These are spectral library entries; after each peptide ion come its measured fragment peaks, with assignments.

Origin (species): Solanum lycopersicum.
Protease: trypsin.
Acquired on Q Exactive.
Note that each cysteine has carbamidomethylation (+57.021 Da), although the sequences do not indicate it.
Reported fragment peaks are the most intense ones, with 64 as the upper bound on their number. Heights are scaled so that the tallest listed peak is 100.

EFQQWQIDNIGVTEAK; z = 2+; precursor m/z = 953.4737
120.081	23	immonium F
129.102	26	y1-H2O
136.076	18	?
147.113	19	y1
159.092	26	immonium W
218.149	21	y2
225.484	16	?
231.113	24	?
240.098	29	?
249.122	16	a2
257.125	29	internal QQ
259.109	28	b2-H2O
387.168	90	b3-H2O
405.179	19	b3
448.241	84	y4
515.223	18	b4-H2O
533.238	22	b4
567.285	18	?
604.332	100	y6
946.484	59	y9
947.505	32	?
1008.036	58	?
1059.571	91	y10
1170.603	20	y11-NH3
1171.608	33	?
1187.631	68	y11
1373.704	91	y12
Certainty: high, 99%